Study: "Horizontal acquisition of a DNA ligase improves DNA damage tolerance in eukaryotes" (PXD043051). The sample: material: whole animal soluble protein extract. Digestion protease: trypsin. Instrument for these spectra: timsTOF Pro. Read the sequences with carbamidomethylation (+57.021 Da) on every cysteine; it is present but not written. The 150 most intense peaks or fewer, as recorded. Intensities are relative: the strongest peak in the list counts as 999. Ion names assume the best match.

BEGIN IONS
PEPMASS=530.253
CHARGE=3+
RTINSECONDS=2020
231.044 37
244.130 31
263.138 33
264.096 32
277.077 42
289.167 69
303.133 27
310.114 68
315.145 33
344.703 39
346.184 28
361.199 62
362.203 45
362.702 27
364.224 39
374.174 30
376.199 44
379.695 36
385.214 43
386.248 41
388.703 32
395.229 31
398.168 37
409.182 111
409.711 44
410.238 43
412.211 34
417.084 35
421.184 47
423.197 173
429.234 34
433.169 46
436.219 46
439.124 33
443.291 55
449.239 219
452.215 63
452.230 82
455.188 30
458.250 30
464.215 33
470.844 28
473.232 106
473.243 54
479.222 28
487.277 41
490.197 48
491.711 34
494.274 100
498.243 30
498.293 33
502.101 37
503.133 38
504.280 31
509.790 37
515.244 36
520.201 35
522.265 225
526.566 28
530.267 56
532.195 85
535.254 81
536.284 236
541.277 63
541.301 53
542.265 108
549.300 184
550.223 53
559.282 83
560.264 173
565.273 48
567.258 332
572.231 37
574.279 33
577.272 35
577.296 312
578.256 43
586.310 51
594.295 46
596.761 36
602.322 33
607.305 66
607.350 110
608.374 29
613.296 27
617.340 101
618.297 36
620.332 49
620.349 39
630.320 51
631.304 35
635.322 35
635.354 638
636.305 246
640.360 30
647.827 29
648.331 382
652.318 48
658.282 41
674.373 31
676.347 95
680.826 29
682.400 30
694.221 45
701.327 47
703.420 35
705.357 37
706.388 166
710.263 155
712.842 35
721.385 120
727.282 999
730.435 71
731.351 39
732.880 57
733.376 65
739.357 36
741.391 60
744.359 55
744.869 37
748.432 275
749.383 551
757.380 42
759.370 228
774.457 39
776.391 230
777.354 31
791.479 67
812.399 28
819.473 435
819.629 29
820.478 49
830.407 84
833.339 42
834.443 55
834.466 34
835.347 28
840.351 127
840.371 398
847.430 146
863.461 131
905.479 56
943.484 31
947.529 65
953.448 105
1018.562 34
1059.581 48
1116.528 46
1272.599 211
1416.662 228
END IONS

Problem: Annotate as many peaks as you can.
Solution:
mz,ion
289.17,y2
452.23,y3
464.22,internal GKDY
473.23,b5
550.22,y4-NH3
560.26,b10-H2O 2+
567.26,y4
618.30,b6-H2O
636.31,b6
710.26,y5-NH3
727.28,y5
744.36,y12 2+
749.38,b7
840.37,y6
953.45,y7
1116.53,y8
1416.66,y11

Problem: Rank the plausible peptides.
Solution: TAGKDYLLCDYNR, firm, 99%

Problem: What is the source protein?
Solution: F-actin-capping protein subunit beta (VCS650_LOCUS11952, A0A814D6A0, Adineta steineri), residues 65 to 77 (not unique: other genes encoding it, 3).

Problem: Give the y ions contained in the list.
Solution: y2, y3, y4, y5, y6, y7, y8, y11 and y12.

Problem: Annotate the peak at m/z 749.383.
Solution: The ion observed at m/z 749.383 is b7. It represents the first 7 residues (TAGKDYL), charge 1+.

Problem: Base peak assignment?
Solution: m/z 727.282 = y5; the last 5 residues (CDYNR), charge 1+.